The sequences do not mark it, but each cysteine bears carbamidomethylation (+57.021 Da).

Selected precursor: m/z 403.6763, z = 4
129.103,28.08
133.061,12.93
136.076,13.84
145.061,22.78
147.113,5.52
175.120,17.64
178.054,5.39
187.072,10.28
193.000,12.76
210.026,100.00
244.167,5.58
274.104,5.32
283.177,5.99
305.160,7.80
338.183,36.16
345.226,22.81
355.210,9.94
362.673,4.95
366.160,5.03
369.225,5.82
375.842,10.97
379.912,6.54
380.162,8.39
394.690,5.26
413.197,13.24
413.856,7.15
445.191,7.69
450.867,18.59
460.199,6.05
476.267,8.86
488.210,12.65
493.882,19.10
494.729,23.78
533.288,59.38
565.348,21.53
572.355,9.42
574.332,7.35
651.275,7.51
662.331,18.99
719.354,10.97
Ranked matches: {"DQENHYTDRDYR": "99%"}
Molecular formula: C66H94N22O26
Mass error: +3.2 ppm
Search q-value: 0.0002
Annotation:
136.08	imm. Y
175.12	y1
305.16	y4^2
338.18	y2
362.67	y5^2
375.84	y8^3
413.20	y6^2
413.86	y9^3
488.21	int TDRD
494.73	y7^2

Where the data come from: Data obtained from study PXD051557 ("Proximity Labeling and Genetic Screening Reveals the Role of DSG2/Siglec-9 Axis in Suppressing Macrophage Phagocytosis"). Sample species: Homo sapiens. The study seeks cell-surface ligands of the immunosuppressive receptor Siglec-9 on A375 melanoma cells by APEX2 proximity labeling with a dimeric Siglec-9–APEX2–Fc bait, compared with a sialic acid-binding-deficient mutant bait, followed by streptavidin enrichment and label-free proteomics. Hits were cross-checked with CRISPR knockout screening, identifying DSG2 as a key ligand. Recorded for this sample: strain: A375 melanoma cell line; material: cells; extract: streptavidin enrichment of biotinylated proteins. Proteolysis: trypsin. MS2 spectra: HCD, acquired on Q Exactive.